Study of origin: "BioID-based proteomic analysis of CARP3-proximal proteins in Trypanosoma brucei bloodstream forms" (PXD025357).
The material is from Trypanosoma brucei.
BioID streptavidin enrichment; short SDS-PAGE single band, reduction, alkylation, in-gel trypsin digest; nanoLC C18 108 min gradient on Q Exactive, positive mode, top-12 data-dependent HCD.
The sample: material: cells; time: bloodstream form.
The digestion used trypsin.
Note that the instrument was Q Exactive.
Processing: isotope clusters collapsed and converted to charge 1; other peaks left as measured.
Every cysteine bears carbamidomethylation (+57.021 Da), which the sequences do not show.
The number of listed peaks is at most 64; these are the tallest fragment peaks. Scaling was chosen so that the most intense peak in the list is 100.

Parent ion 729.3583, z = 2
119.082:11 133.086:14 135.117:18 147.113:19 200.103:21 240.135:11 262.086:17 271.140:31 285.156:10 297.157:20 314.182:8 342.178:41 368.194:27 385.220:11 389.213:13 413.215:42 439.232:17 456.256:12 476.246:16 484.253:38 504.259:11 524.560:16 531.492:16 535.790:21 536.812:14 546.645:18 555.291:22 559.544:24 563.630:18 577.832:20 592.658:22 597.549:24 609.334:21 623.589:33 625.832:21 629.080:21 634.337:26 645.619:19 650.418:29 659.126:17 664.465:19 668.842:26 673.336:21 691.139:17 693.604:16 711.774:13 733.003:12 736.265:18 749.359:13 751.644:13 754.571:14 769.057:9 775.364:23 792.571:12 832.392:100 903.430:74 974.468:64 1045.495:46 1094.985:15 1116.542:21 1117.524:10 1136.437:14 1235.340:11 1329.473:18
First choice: RVEAMLTEDEHK (confidence 0.90)
Modifications: none
Matched intensity: 15%
Cleavages seen: 4 of 11
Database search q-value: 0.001
Order not shown by the fragments: R1-E3, M5-D9, E10-H11
What each peak is: 147.113 y1, 342.178 b6-NH3++, 368.194 b3-NH3, 385.220 b3, 413.215 y3, 439.232 b4-NH3, 456.256 b4, 1045.495 b9